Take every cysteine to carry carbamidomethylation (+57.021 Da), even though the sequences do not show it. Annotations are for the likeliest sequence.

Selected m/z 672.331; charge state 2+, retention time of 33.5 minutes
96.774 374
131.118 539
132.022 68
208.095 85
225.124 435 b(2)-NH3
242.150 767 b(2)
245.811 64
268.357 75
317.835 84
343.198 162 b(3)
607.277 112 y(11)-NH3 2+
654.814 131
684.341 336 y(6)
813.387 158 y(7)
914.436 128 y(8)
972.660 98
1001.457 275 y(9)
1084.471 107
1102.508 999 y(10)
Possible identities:
1) IQTSTETGNQHK (prob. 90%)
Theoretical neutral mass: 1342.6477 Da | Share of listed intensity explained: 67% | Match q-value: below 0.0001 | Source protein: TraT complement resistance protein (traT, P13979) | Protein positions: 198-209

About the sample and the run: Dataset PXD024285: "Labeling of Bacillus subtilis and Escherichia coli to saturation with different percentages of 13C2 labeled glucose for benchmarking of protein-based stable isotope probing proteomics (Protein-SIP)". The study covers Escherichia coli and Bacillus subtilis subsp. subtilis 6051-HGW. The sample: strain: K12; material: cells; medium: M9 minimal medium with glucose; treatment: glucose-2-13C labeling; dose: 0% 13C2 glucose (natural abundance). Proteolysis: trypsin. Mass spectrometer: Q Exactive Plus. Fragmentation method: HCD.